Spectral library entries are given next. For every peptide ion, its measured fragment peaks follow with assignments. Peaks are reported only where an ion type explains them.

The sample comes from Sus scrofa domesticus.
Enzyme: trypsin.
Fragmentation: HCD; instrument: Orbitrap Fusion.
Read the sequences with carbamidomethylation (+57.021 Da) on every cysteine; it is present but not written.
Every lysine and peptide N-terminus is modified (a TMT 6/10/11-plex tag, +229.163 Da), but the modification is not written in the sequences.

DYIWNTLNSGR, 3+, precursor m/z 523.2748
• 136.076(19) immonium Y
• 158.092(12) y1-NH3
• 159.092(91) immonium W
• 175.119(25) y1
• 202.082(5) int. NS
• 215.114(5) y2-NH3
• 230.170(49) intact tag
• 302.146(5) y3-NH3
• 319.172(13) y3
• 345.197(61) b1
• 416.189(15) y4-NH3
• 433.215(43) y4
• 480.266(39) a2
• 508.261(100) b2
• 546.299(27) y5
• 593.349(26) a3
• 621.344(71) b3
• 647.347(19) y6
• 743.380(8) y7-H2O
• 744.367(12) y7-NH3
• 761.389(17) y7
• 779.431(6) a4
• 807.424(12) b4
• 921.466(7) b5
Confidence: 99%

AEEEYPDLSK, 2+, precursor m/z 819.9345
• 136.076(5) immonium Y
• 230.170(100) intact tag
• 273.212(9) a1
• 301.207(10) b1
• 376.275(38) y1
• 402.254(5) a2
• 430.249(15) b2
• 463.307(14) y2
• 531.295(8) a3
• 559.291(20) b3
• 576.391(31) y3
• 660.337(11) a4
• 688.333(39) b4
• 691.419(4) y4
• 788.468(38) y5
• 810.928(6) precursor-H2O^2
• 823.399(13) a5
• 851.394(26) b5
• 951.525(9) y6
• 1063.473(21) b7
• 1080.569(5) y7
• 1209.615(5) y8
Confidence: 99%

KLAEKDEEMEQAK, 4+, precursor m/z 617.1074
• 230.170(100) intact tag
• 294.218(22) b1^2
• 350.760(11) b2^2
• 376.276(64) y1
• 386.279(14) b3^2
• 447.313(82) y2
• 450.799(12) b4^2
• 458.297(61) b6^3
• 501.312(27) b7^3
• 544.327(47) b8^3
• 544.660(69) b8^3 iso1
• 558.345(20) y3-NH3
• 575.371(52) y3
• 588.006(31) b9^3
• 612.605(18) precursor-H2O^4
• 612.854(32) precursor-NH3^4
• 613.103(28) precursor-NH3^4 iso1
• 631.020(36) b10^3
• 673.708(15) b11^3
• 674.040(27) b11^3 iso1
• 686.941(19) b6^2
• 704.414(27) y4
• 815.984(41) b8^2
• 835.454(21) y5
• 881.504(12) b9^2
• 883.456(10) y11^2
• 931.487(10) y12-NH3^2
• 946.026(23) b10^2
• 964.497(9) y6
Confidence: 99%